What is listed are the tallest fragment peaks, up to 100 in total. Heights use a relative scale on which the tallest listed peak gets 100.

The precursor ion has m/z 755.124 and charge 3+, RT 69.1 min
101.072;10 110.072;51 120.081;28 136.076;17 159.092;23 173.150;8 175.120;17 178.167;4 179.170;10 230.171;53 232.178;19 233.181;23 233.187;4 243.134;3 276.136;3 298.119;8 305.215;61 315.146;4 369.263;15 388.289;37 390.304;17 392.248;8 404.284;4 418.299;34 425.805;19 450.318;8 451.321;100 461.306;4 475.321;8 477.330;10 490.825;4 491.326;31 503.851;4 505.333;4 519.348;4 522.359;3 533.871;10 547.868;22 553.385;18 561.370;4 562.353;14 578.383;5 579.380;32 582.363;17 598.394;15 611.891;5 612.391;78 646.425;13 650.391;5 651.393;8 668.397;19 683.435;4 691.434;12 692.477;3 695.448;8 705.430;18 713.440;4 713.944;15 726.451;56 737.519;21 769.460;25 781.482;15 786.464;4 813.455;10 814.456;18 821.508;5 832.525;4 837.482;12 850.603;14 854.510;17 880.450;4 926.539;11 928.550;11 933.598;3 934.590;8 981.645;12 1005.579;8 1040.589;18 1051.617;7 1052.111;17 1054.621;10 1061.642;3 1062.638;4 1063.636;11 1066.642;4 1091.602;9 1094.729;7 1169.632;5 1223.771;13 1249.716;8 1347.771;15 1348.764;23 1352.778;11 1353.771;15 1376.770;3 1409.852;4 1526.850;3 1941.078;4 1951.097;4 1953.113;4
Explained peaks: {"y1 +K(tmtpro)": 451.321, "y2 +Q": 579.380, "y3 +F": 726.451, "y4 +Q": 854.510, "y5 +W": 1040.589, "y6 +E": 1169.632, "y9 +LML": 1526.850, "b1 +(tmtpro)-K(tmtpro)": 737.519, "b1^2": 369.263, "b2 +L": 850.603, "b2^2": 425.805, "b3 +M": 981.645, "b3^2": 491.326, "b4 +L": 1094.729, "b4^2": 547.868, "b5 +E": 1223.771, "b5^2": 612.391, "b6 +W": 1409.852, "b6^2": 705.430, "b7^2 +Q": 769.460, "y2-18": 561.370, "y2-17": 562.353, "y4-17": 837.482, "int. LE": 243.134, "int. QF": 276.136, "int. WQ": 315.146, "imm Q": 101.072, "imm F": 120.081, "imm W": 159.092, "whole tag": 305.215}
Peptide call: (tmtpro)-K(tmtpro)LMLEWQFQK(tmtpro), 99%
Formula: C88[13C]21H174N18[15N]6O24S | Backbone bonds with an ion: 9 of 9 | From protein: Afadin (Afdn, Q9QZQ1) | Species: Mus musculus | Order not shown by the fragments: none
Looks chimeric with: (tmtpro)-ITMYLMK(tmtpro) (2+), giving b2 519.348, y2 582.363, b3 650.391, y3 695.448, b4 813.455, b5 926.539

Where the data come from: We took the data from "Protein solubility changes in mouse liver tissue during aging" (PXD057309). The material is from Mus musculus. Sample details: run type: fraction series; material: liver; fraction: 22. Cleaved with trypsin. How were the spectra acquired? On Orbitrap Exploris 480, using HCD.